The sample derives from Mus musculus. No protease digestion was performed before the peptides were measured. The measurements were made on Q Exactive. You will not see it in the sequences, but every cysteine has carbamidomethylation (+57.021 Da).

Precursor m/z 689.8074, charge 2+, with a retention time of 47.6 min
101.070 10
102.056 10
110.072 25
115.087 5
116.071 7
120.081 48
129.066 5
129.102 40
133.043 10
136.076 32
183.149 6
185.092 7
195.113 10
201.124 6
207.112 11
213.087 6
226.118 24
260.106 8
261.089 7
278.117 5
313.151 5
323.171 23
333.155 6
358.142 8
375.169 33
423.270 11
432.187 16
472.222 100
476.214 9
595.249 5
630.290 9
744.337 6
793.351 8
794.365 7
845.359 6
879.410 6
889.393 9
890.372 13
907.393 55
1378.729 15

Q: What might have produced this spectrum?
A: YPAGSPGYNPPQM
Posterior probability: 99%

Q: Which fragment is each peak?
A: {"imm(Q)": 101.070, "int. AG": 129.066, "imm(Y)": 136.076, "int. SP": 185.092, "int. PP": 195.113, "int. PQ": 226.118, "y(2)-H2O": 260.106, "y(2)-NH3": 261.089, "y(2)": 278.117, "int. PAGS": 313.151, "int. PPQ": 323.171, "y(3)-NH3": 358.142, "y(3)": 375.169, "int. PGYN": 432.187, "y(4)": 472.222, "b(5)": 476.214, "b(7)": 630.290, "b(8)": 793.351, "b(9)-NH3": 890.372, "b(9)": 907.393}